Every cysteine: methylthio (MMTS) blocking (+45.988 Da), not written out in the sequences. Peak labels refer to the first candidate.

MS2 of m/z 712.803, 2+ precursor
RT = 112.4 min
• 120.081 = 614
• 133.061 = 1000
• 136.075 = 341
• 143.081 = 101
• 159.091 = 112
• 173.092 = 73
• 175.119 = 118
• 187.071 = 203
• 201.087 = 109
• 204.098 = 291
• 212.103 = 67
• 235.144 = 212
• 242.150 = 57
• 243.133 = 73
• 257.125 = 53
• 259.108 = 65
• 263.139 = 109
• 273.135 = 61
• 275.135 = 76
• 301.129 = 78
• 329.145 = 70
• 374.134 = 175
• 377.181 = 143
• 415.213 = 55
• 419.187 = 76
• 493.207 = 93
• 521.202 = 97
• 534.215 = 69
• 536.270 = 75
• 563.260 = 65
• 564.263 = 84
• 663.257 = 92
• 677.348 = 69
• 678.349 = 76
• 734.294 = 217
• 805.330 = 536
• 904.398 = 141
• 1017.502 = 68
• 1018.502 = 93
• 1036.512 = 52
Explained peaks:
ion	m/z
y1	175.119
y3	419.187
y4	534.215
y5	663.257
y6	734.294
y7	805.330
y8	904.398
b2	259.108
b3	374.134
b4	521.202
a4	493.207
internal VAA	242.150
imm(F)	120.081
Peptide candidates:
#1 [-17.0265]-QFDFVAAEDEDR (prob. 0.99)
Share of listed intensity explained: 38%; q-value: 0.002

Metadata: The sample comes from Marchantia polymorpha. Proteolysis was carried out with trypsin. MS2 spectra: HCD, acquired on Orbitrap Exploris 480.